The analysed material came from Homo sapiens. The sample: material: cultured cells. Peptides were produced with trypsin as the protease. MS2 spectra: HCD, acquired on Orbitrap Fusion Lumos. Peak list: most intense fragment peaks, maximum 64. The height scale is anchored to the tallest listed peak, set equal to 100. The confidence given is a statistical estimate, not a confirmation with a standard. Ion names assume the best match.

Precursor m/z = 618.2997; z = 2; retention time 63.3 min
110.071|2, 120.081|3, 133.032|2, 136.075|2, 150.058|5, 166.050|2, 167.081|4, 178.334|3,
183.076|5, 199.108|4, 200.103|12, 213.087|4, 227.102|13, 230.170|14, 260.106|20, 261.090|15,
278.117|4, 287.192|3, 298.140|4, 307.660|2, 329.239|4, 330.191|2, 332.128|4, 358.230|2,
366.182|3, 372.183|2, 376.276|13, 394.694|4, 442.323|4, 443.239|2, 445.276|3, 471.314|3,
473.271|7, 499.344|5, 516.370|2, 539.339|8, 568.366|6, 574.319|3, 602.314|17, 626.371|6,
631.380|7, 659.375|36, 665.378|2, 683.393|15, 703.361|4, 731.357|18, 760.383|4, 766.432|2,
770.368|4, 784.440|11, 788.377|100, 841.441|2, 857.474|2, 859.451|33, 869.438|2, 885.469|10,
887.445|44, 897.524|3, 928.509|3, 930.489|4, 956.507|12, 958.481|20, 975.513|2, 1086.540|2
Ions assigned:
m/z 150.06: y1
m/z 278.12: y2
m/z 287.19: b1
m/z 473.27: b2
m/z 602.31: b3
m/z 731.36: b4
m/z 788.38: b5
m/z 887.45: b6
m/z 958.48: b7
m/z 1086.54: b8
m/z 260.11: y2-H2O
m/z 261.09: y2-NH3
m/z 332.13: y3-NH3
m/z 770.37: b5-H2O
m/z 869.44: b6-H2O
m/z 445.28: a2
m/z 574.32: a3
m/z 703.36: a4
m/z 760.38: a5
m/z 859.45: a6
m/z 930.49: a7
m/z 200.10: internal AQ
m/z 230.17: intact tag
Match: (+229.16)-GWEEGVAQM
Match confidence: firm, 99%
Chemical formula: C51[13C]4H83N12[15N]O17S | Monoisotopic mass: 1234.5855 Da | Precursor mass error: -0.5 ppm | Bonds covered: 8 of 8 | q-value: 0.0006 | From protein: Peptidyl-prolyl cis-trans isomerase FKBP1A (FKBP1A, P62942) | Specificity: one end was not made by the enzyme